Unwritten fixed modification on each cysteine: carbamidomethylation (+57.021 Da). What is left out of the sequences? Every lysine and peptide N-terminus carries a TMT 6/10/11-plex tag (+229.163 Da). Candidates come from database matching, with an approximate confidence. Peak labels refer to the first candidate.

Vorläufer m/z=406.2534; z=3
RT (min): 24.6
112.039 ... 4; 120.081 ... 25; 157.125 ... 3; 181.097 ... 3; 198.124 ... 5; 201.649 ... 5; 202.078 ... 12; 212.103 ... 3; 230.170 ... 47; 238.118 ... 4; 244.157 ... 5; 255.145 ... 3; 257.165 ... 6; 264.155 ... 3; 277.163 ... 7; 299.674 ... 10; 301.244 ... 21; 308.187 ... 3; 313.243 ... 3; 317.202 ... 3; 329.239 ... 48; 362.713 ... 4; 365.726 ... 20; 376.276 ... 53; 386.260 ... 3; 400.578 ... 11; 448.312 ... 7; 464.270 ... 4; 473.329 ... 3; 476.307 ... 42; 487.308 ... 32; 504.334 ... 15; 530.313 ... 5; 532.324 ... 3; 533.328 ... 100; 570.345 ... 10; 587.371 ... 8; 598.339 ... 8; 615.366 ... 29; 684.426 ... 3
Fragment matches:
ion	m/z
y1 +K	376.276
y2 +Q	504.334
y3 +T(-h2o)	587.371
y4 +P	684.426
b1 +V	329.239
b2 +F	476.307
b3 +G	533.328
y2-NH3	487.308
y2-NH3++	244.157
y3-NH3	570.345
y5-NH3++	362.713
a1	301.244
a2	448.312
parent-NH3+++	400.578
PT(-h2o) internal	181.097
T(-h2o)Q internal	212.103
GPT(-h2o) internal	238.118
imm F	120.081
tag ion	230.170
Candidate: VFGPT(-h2o)QK (very likely)
Chemical formula: C52[13C]8H95N11[15N]2O13
Calculated mass: 1215.7381 Da
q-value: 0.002
Order not fixed by the main ion series: none

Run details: Species sampled: Chryseobacterium sp. P567. Experimental condition: strain: WX1; material: cells; time: 24 h; medium: doxycycline degradation medium. Digestion enzyme: trypsin. Acquisition details: instrument Orbitrap Exploris 480, fragmentation HCD.